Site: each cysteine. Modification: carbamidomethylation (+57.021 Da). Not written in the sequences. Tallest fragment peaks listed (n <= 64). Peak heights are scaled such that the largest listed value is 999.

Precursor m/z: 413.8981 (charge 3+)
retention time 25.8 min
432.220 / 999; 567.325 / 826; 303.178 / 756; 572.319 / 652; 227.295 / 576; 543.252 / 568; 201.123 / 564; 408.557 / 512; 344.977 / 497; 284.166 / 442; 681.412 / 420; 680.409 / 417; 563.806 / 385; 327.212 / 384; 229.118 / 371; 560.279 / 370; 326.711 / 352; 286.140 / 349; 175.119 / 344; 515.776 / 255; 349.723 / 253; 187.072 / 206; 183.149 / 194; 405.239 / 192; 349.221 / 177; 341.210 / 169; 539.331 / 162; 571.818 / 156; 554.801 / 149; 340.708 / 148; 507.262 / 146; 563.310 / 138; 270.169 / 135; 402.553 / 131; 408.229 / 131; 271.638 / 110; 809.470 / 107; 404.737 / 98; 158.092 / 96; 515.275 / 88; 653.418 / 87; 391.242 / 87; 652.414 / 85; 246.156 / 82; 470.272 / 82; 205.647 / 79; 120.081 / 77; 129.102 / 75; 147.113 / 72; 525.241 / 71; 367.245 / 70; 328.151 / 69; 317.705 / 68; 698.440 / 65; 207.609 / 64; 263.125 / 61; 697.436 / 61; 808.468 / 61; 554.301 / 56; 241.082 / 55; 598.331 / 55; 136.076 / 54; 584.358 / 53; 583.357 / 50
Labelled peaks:
m/z 432.220: y4
m/z 567.325: b5
m/z 303.178: y3
m/z 543.252: y5-NH3
m/z 284.166: b5++
m/z 680.409: b6
m/z 560.279: y5
m/z 175.119: y1
m/z 187.072: int. EG
m/z 183.149: a2
m/z 539.331: a5
m/z 571.818: y10++
m/z 340.708: b6++
m/z 563.310: y10-NH3++
m/z 271.638: y5-H2O++
m/z 404.737: b7++
m/z 158.092: y1-NH3
m/z 515.275: y9++
m/z 652.414: a6
m/z 246.156: y2
m/z 470.272: int. LRAE
m/z 367.245: b3
m/z 207.609: y4-H2O++
m/z 808.468: b7
Best match: PLRAELQEGAR (0.99)
PTMs: none
Molecular formula: C52H90N18O17
Calculated mass: 1238.6731 Da
Precursor mass error: -0.5 ppm
Matched intensity: 45%
Species: Homo sapiens
Observed mass: 1238.672 Da

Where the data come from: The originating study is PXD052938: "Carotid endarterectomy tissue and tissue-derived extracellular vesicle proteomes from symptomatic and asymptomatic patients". The material is from Homo sapiens. Proteins were cut into peptides with trypsin. MS/MS on Orbitrap Exploris 480, fragmentation by HCD.